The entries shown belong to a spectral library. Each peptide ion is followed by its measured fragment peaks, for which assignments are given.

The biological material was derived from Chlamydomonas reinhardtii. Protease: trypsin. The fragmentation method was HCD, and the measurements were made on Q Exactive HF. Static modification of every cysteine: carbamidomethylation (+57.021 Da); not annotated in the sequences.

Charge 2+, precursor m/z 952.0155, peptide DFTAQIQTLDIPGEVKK
1) peak 136.076 204
2) peak 145.097 158 internal TA-28
3) peak 147.112 118 y1
4) peak 155.082 170 internal PG
5) peak 158.092 57
6) peak 159.090 55
7) peak 173.092 266 internal TA
8) peak 175.119 288
9) peak 183.077 69
10) peak 187.071 65 internal GE
11) peak 190.118 62
12) peak 197.128 108
13) peak 200.103 224 internal AQ
14) peak 212.103 69
15) peak 214.154 100 internal QI-28
16) peak 225.122 70
17) peak 228.170 95 internal VK
18) peak 229.118 78 internal LD
19) peak 235.108 784 a2
20) peak 242.149 124 internal QI
21) peak 244.090 70
22) peak 249.123 77 internal FT
23) peak 256.128 76
24) peak 263.103 464 b2
25) peak 272.171 113
26) peak 275.208 260 y2
27) peak 284.124 571 internal PGE
28) peak 299.136 110
29) peak 301.151 258 internal TAQ
30) peak 302.150 73
31) peak 318.143 83
32) peak 322.154 65
33) peak 328.129 62
34) peak 330.168 74
35) peak 346.139 565 b3-18
36) peak 355.198 276
37) peak 364.150 428 b3
38) peak 374.274 116 y3
39) peak 383.193 532 internal DIPG
40) peak 389.182 57
41) peak 417.179 358 b4-18
42) peak 434.205 76
43) peak 435.187 76 b4
44) peak 440.211 97
45) peak 441.197 96
46) peak 458.222 76 internal QTLD
47) peak 491.217 125
48) peak 511.289 216 internal PGEVK
49) peak 529.295 94
50) peak 545.237 61 b5-18
51) peak 553.297 59
52) peak 563.237 59 b5
53) peak 571.311 62
54) peak 639.378 71 y6-18
55) peak 657.393 1000 y6
56) peak 676.331 68 b6
57) peak 770.485 207 y7
58) peak 885.498 129 y8
59) peak 924.449 139
60) peak 934.427 74
61) peak 998.586 76 y9
62) peak 1099.618 92 y10
63) peak 1100.635 75
64) peak 1210.665 108 y11-17
Reliability: very high

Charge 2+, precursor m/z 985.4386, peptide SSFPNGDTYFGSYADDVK
1) peak 136.076 437 imm. Y
2) peak 141.066 76
3) peak 147.113 442 y1
4) peak 159.092 161
5) peak 167.082 206
6) peak 172.071 77
7) peak 175.072 96 b2
8) peak 175.119 204
9) peak 184.108 186
10) peak 185.093 91
11) peak 212.103 593
12) peak 224.103 74
13) peak 226.119 74
14) peak 228.098 193
15) peak 235.109 77
16) peak 237.126 91
17) peak 246.181 420 y2
18) peak 260.070 79
19) peak 269.124 173 internal PNG
20) peak 270.108 71
21) peak 283.141 115
22) peak 290.114 74
23) peak 295.141 86
24) peak 302.099 128 internal ADD
25) peak 304.129 147 b3-18
26) peak 330.146 79
27) peak 339.166 69
28) peak 341.147 74
29) peak 349.171 85
30) peak 349.208 303
31) peak 361.209 163 y3
32) peak 367.125 195
33) peak 384.151 347 internal PNGD
34) peak 387.169 71
35) peak 391.161 109
36) peak 404.159 70
37) peak 429.247 84
38) peak 450.256 296
39) peak 460.156 71
40) peak 465.160 77 internal YADD
41) peak 467.189 73
42) peak 476.237 122 y4
43) peak 547.273 201 y5
44) peak 564.300 213
45) peak 585.238 76
46) peak 621.321 651
47) peak 672.349 99
48) peak 710.336 84 y6
49) peak 731.388 121
50) peak 741.371 70
51) peak 759.386 261
52) peak 774.257 102
53) peak 807.400 193
54) peak 829.405 90
55) peak 846.407 138
56) peak 854.395 285 y8
57) peak 864.421 434
58) peak 933.439 105
59) peak 934.443 145
60) peak 951.454 1000
61) peak 1001.458 195 y9
62) peak 1064.532 395
63) peak 1164.523 70 y10
64) peak 1177.623 136
Reliability: very high

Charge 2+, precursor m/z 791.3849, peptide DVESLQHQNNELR
1) peak 109.029 129
2) peak 110.071 296 imm. H
3) peak 112.048 117
4) peak 112.087 124 imm. R-17
5) peak 114.071 136
6) peak 121.762 136
7) peak 129.102 268
8) peak 136.076 132
9) peak 147.113 185
10) peak 171.076 209
11) peak 175.119 585 y1
12) peak 187.107 1000 a2
13) peak 189.087 263
14) peak 199.072 238
15) peak 215.103 558 b2
16) peak 243.135 153 internal EL
17) peak 244.131 176
18) peak 260.197 322
19) peak 285.353 136
20) peak 288.202 314 y2
21) peak 300.118 173
22) peak 311.138 192
23) peak 401.168 458
24) peak 419.176 217
25) peak 428.212 152
26) peak 474.330 155
27) peak 496.241 280
28) peak 514.250 230
29) peak 532.250 152
30) peak 645.331 280 y5
31) peak 685.615 178
32) peak 773.391 331 y6
33) peak 910.445 358 y7
34) peak 1214.451 182
35) peak 1353.467 233
Reliability: very high